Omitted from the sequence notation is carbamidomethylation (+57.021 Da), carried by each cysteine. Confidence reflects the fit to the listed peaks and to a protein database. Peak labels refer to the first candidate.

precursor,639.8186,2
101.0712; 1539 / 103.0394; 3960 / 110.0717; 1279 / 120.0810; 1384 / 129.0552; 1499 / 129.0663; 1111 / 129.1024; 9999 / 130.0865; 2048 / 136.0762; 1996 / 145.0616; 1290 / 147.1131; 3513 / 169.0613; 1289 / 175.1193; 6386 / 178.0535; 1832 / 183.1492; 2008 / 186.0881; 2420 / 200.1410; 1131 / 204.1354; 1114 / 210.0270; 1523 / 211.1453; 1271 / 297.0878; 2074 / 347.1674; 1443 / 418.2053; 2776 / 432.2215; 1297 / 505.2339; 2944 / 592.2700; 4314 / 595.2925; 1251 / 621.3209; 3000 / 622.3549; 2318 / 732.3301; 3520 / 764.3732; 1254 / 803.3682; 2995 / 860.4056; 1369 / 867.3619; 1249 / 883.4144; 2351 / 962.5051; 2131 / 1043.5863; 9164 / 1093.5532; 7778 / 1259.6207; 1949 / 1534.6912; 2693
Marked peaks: y1 +R 175.1193, y5 621.3209, y7 +FD 883.4144, y9 +PI 1093.5532, b2 +GQ 186.0881, b2-NH3 169.0613, immonium Q 101.0712, immonium H 110.0717, immonium F 120.0810
Proposed peptide: GQPIFDHAHTR (highly likely, 90%)
PTMs: none
Calculated monoisotopic mass: 1277.6265 Da
Precursor mass error: -3.0 ppm
Share of listed intensity explained: 26%
Bonds covered: 4 of 10
Protein: Translation machinery-associated protein 16 (TMA16, Q08687)
Residues the ladder does not order: G1-Q2, P3-I4, F5-D6, H7-T10

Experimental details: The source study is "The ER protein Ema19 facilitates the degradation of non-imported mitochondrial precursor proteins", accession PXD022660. Species listed for the study: Chlamydomonas reinhardtii and Saccharomyces cerevisiae. Recorded for this sample: material: cell lysate; medium: full medium with 2% glucose; extract: GFP-Trap co-immunoprecipitation, on-bead tryptic digest. Enzyme used for proteolysis: trypsin. Note that the instrument was Q Exactive HF. Processing: isotope clusters collapsed and converted to charge 1; other peaks left as measured.